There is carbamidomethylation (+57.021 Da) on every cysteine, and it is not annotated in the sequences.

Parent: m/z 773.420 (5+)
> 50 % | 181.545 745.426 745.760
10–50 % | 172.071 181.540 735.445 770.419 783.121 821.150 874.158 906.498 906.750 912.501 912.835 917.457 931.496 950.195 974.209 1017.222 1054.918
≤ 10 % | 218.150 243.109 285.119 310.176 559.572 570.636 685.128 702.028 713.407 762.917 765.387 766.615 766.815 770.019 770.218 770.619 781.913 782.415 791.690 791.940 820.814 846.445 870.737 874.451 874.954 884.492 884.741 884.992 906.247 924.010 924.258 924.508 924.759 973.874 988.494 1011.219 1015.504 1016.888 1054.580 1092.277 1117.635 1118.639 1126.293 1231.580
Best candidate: GNASGTTLLEALDCILPPTRPTDKPLRLPLQDVYK
Estimated confidence: strong, 90%
Specificity: one end was not made by the enzyme
Fragment annotation: 310.176 is y2, 735.445 is y12^2, 1117.635 is y19^2, 745.426 is y19^3, 783.121 is y20^3, 820.814 is y21^3, 874.158 is y22^3, 912.501 is y23^3, 950.195 is y24^3, 973.874 is y25^3, 1016.888 is y26^3, 1054.580 is y27^3, 1092.277 is y28^3, 172.071 is b2, 243.109 is b3, 1015.504 is b11, 770.019 is p-17^5, 745.760 is y19^3 iso1, 770.218 is p-17^5 iso1, 770.419 is p-17^5 iso2, 770.619 is p-17^5 iso3, 821.150 is y21^3 iso1, 912.835 is y23^3 iso1, 974.209 is y25^3 iso1, 1017.222 is y26^3 iso1, 1054.918 is y27^3 iso1

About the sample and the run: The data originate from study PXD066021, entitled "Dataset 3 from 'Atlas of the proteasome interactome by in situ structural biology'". Organism(s): Homo sapiens. Sample conditions: strain: HCT116; material: cells; genotype: RPN11 biotin-TEV tagged knock-in; treatment: in situ SDA UV crosslinking. The proteins were cleaved with trypsin. Instrument = Orbitrap Eclipse.